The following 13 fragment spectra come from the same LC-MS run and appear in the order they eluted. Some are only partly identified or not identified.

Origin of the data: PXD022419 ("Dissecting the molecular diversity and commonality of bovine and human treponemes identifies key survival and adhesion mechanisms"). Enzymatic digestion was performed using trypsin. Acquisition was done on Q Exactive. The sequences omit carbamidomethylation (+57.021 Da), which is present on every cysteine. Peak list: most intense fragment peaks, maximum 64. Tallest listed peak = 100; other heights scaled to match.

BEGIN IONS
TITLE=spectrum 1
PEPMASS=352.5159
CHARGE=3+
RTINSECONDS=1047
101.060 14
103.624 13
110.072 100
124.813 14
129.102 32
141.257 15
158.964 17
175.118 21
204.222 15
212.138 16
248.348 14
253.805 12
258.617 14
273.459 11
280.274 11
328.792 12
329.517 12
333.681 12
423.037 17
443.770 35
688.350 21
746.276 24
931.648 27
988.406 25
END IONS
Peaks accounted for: none made
Interpretation: no peptide assigned

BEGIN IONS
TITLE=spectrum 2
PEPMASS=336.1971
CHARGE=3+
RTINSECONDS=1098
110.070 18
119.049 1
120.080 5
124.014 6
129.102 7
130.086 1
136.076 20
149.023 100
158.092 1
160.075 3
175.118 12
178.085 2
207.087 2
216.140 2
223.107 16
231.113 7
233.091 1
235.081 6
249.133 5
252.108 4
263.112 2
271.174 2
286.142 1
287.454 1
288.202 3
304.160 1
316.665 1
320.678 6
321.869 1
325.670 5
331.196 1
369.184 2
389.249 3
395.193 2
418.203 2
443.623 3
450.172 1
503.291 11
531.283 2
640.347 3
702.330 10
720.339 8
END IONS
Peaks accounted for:
Imm-H	110.070
y1-NH3	158.092
y1	175.118
b2-NH3	249.133
y2	304.160
y3	418.203
y4	531.283
Interpretation: KHPLLNER (confidence 75%); something unlisted (confidence 25%)

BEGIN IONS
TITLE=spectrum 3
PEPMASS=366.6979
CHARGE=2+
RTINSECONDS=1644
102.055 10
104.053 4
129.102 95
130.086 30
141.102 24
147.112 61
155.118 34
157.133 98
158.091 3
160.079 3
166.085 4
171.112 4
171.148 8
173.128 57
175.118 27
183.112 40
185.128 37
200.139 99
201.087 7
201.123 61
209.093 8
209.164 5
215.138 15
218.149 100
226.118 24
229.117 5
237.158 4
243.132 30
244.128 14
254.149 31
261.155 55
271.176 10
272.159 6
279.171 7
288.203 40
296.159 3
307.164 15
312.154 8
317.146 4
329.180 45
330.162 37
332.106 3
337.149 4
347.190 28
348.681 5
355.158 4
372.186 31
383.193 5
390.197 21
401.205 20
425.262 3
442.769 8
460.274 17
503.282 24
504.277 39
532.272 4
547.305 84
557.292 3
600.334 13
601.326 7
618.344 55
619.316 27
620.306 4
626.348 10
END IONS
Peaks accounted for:
Imm-E	102.055
y1-H2O	129.102
y1-NH3	130.086
y1	147.112
a2	158.091
y2-H2O	200.139
y2-NH3	201.123
y2	218.149
ASI-H2O internal	254.149
ASI internal	272.159
y3-H2O	329.180
y3-NH3	330.162
y3	347.190
y4	460.274
y5	547.305
y6-H2O	600.334
y6	618.344
Interpretation: NASIEAK (confidence 98%)
Formula: C30H53N9O12
Bonds covered: 6 of 6

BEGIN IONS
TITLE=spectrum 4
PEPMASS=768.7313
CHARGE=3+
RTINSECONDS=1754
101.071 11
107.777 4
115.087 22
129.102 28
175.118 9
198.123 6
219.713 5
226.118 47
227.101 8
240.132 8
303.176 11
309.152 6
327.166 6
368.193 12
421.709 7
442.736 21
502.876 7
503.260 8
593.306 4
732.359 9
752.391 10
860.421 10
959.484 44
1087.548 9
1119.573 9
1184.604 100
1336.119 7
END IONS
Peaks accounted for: none made
Interpretation: unknown

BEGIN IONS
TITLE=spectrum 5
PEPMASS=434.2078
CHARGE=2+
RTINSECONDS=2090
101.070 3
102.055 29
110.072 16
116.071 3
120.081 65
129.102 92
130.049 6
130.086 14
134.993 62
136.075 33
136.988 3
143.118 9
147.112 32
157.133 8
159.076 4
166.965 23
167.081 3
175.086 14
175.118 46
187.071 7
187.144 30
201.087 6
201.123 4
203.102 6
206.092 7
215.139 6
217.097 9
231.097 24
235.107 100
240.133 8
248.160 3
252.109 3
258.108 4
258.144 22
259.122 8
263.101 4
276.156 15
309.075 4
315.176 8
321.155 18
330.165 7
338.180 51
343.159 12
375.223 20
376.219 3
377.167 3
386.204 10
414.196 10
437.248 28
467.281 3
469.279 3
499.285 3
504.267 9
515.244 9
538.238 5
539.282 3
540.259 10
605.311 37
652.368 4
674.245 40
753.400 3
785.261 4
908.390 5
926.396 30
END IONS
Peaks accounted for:
Imm-E	102.055
Imm-F	120.081
y1-H2O	129.102
y1-NH3	130.086
y1	147.112
a2	235.107
y2-H2O	258.144
b2	263.101
y2	276.156
TEV internal	330.165
y3	375.223
y4	504.267
y5	605.311
Interpretation: DFTEVEK (confidence 85%); something unlisted (confidence 15%)
Formula: C38H58N8O15
Bonds covered: 5 of 6

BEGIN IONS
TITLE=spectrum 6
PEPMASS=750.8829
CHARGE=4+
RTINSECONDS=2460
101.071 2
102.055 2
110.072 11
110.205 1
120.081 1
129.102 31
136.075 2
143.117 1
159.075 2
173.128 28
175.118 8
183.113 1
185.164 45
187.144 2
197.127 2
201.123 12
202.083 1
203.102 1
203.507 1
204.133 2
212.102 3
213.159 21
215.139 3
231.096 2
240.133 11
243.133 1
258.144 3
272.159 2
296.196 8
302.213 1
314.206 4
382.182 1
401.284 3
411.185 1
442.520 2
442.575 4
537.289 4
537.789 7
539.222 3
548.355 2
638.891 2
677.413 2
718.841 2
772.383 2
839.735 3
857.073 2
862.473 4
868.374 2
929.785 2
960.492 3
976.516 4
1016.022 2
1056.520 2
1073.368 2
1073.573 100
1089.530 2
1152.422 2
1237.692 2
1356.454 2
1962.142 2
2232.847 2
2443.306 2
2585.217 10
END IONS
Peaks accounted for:
Imm-Q	101.071
Imm-E	102.055
Imm-Y	136.075
GT internal	159.075
a2	173.128
y1	175.118
b2-H2O	183.113
TI-CO internal	187.144
TI-H2O internal	197.127
b2	201.123
TI internal	215.139
KE-H2O internal	240.133
KE internal	258.144
y9^2+	537.289
y8	960.492
y9-NH3	1056.520
y9	1073.573
b23	2585.217
Interpretation: VTKEQYNM[Oxidation]LGGKYQGTILSIDDNLQR (confidence 40%); something unlisted (confidence 60%)

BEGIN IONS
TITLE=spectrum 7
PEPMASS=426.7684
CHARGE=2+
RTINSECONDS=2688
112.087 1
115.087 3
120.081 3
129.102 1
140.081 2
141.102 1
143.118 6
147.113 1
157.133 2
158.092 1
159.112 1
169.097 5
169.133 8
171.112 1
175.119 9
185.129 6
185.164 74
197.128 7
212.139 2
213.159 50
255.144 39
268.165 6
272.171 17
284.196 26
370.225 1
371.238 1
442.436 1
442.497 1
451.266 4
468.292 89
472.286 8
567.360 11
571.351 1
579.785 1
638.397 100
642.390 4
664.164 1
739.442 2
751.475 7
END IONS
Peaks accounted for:
Imm-R-NH3	112.087
y1-NH3	158.092
y1	175.119
y7^2+	370.225
y4	472.286
y5	571.351
y6	642.390
y7	739.442
Interpretation: IPAVPSIR (confidence 85%); something unlisted (confidence 15%)
Formula: C39H69N11O10
Bonds covered: 5 of 7
Probably co-isolated: VIAVPVPR, charge 2, m/z 425.78; its peaks: b2 213.159, y2 272.171, b3 284.196, y3 371.238, y4 468.292, y5 567.360, y6 638.397, y7 751.475

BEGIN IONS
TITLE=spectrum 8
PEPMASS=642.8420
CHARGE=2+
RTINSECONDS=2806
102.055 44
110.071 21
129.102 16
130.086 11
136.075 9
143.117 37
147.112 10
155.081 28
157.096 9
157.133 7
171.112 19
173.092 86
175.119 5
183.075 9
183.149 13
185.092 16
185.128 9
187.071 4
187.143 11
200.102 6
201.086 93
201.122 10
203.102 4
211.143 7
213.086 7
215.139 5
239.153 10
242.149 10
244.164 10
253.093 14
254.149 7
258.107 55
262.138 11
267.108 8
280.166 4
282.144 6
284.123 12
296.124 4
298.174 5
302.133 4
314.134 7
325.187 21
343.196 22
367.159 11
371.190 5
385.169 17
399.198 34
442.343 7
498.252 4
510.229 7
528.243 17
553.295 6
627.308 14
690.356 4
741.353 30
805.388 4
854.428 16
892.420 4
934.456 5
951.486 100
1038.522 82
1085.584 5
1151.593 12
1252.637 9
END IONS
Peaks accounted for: none made
Interpretation: not identified
A peptide near this m/z would explain some peaks: AEGIAETTISPINVEHDK, charge 3, m/z 641.99; its peaks: y1 147.112, b2 201.086, b3 258.107, y2 262.138, b4 371.190, y3 399.198, y4 528.243, y5 627.308, y6 741.353, y8 951.486, y9 1038.522

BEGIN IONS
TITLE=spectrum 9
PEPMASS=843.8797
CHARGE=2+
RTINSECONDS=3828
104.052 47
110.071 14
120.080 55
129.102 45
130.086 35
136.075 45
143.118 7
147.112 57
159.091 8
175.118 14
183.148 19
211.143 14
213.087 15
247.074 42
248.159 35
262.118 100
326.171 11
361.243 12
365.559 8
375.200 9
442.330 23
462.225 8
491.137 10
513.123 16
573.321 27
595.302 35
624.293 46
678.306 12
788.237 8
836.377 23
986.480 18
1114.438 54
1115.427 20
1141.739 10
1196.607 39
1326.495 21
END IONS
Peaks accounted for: none made
Interpretation: unassigned

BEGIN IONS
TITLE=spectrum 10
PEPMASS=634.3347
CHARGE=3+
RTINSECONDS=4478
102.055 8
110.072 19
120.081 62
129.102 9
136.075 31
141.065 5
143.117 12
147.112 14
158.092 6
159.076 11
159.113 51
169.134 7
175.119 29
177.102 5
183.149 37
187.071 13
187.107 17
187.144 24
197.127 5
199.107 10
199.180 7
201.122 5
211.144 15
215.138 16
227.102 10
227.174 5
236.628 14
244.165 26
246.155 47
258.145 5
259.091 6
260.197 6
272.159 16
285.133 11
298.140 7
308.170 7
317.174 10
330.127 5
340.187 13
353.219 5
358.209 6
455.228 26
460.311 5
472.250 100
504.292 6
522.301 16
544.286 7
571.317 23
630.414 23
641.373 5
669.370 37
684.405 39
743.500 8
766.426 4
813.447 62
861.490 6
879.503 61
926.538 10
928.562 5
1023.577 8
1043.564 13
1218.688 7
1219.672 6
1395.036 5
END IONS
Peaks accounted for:
Imm-E	102.055
Imm-F	120.081
y1-H2O	129.102
Imm-Y	136.075
y1	147.112
a2	159.113
b2	187.107
y3^2+	187.144
GLS internal	258.145
y2	260.197
b3-H2O	298.140
EEA internal	330.127
y4	460.311
y6	630.414
y7	743.500
Interpretation: SVEEAYSSTGFIGLSLLK (confidence 90%)
Formula: C86H137N19O29
Bonds covered: 7 of 17
Probably co-isolated: TLGIHFPLPIEIVPEAR, charge 3, m/z 634.70; its peaks: y1 175.119, b2 215.138, y2 246.155, b3 272.159, y4 472.250, b5 522.301, y5 571.317, b6 669.370, y6 684.405, b7 766.426, y7 813.447, b8 879.503, y9 1023.577, b11 1218.688

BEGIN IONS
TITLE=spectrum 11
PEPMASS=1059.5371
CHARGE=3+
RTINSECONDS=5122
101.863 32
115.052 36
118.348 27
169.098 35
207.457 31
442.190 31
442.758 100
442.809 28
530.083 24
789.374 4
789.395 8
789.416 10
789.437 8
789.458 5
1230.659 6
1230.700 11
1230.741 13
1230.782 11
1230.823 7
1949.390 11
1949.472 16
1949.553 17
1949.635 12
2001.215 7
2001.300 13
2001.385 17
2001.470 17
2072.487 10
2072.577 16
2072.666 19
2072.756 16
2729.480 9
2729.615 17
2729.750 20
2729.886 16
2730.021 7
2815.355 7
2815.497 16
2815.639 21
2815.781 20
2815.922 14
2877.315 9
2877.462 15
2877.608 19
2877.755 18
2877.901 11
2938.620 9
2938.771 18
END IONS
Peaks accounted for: none made
Interpretation: no confident match

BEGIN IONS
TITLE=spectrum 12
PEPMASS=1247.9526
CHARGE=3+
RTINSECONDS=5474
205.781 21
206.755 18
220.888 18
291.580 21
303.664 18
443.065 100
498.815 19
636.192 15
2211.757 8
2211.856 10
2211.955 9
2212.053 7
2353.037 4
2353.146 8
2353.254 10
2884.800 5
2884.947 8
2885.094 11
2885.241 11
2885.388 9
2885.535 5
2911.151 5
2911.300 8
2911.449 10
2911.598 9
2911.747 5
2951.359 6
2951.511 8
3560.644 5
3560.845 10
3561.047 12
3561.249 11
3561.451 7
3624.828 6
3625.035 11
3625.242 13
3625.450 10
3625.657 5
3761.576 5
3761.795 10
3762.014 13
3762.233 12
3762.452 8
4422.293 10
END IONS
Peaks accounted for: none made
Interpretation: none found

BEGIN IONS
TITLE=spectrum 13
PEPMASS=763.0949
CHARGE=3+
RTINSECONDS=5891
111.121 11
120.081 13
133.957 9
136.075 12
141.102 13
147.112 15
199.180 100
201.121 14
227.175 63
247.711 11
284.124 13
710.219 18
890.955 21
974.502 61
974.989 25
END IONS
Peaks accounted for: none made
Interpretation: no confident match